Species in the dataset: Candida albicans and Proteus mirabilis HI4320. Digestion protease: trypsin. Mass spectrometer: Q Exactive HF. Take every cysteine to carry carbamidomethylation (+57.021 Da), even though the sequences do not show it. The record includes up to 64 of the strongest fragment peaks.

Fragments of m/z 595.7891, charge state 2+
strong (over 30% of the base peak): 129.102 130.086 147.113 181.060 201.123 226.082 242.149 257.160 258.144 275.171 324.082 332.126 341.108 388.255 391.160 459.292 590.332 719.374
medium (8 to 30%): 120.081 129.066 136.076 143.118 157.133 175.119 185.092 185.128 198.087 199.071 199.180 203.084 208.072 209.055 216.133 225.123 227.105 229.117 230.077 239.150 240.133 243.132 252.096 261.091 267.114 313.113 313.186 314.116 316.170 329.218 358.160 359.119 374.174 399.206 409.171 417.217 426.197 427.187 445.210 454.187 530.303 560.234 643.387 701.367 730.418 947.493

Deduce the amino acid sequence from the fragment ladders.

Precursor m/z = 595.7891, charge = 2+, neutral mass = 1189.564 Da.

y-ion ladder, read starting at the C-terminus, from H2O plus a proton (19.018):
y1 147.113: +128.095 = K
y2 275.171: +128.058 = Q
y3 388.255: +113.084 = L/I
y4 459.292: +71.037 = A
y5 590.332: +131.040 = M
y6 719.374: +129.042 = E
y8 947.493: +228.119 = a gap that could be D + L/I, or E + V
Last y ion to MH+: 243.08 = a gap that could be D + Q, or E + N

These steps get as far as {243.08}{228.119}EMALQK, leaving the gaps open. L is written for L/I.

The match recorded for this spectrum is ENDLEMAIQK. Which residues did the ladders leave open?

243.08 Da is EN, whose residues add up to 243.086.
228.119 Da is DL, whose residues add up to 228.111.
The peptide's calculated mass is 1189.565 Da.

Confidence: 0.99
Labelled peaks: 129.102 (y1-H2O), 130.086 (y1-NH3), 147.113 (y1), 226.082 (b2-H2O), 257.160 (y2-H2O), 258.144 (y2-NH3), 275.171 (y2), 313.186 (internal-AIQ), 314.116 (internal-EMA-H2O), 316.170 (internal-MAI), 332.126 (internal-EMA), 341.108 (b3-H2O), 358.160 (internal-DLE), 359.119 (b3), 374.174 (internal-LEM), 388.255 (y3), 445.210 (internal-LEMA), 459.292 (y4), 590.332 (y5), 701.367 (y6-H2O), 719.374 (y6), 947.493 (y8)
Likely also present: SKLPEPSSTQSLLQNR/3 at m/z 595.65, with 175.119 (y1), 216.133 (b2), 329.218 (b3), 417.217 (y3), 530.303 (y4), 643.387 (y5), 730.418 (y6)